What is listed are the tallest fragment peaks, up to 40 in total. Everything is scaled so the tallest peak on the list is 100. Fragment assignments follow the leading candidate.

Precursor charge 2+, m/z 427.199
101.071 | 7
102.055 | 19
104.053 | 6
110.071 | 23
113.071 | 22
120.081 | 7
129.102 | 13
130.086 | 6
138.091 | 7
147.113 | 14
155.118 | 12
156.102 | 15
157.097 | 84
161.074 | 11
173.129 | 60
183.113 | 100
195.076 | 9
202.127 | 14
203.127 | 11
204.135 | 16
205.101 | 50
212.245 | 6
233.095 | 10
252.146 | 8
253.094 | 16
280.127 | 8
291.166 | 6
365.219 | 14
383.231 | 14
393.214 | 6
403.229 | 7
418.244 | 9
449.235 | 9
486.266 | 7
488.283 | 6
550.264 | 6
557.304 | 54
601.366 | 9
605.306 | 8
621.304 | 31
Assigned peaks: 403.229 -> y3 +LDR | 550.264 -> y4 +M(+15.99) | 621.304 -> y5 +A | 233.095 -> b2 +TM | 486.266 -> y4-CH4SO | 557.304 -> y5-CH4SO | 205.101 -> a2 | 104.053 -> imm M
Best hit: TMAM(+15.99)LDR
Estimated probability: 95%
Modified residues: oxidation on M4 | Elemental formula: C33H60N10O12S2 | Cleavages seen: 3 of 6 | Protein: Protein translocase subunit SecA (secA, P28366) | Location: 554-560 | Taxon: Bacillus subtilis | Neutral mass: 852.383 Da | Order not shown by the fragments: T1-M2, L5-R7

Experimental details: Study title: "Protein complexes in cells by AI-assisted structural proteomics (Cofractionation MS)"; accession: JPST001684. Organism: Bacillus subtilis subsp. subtilis str. 168. Digested with trypsin. Acquisition was done on Q Exactive.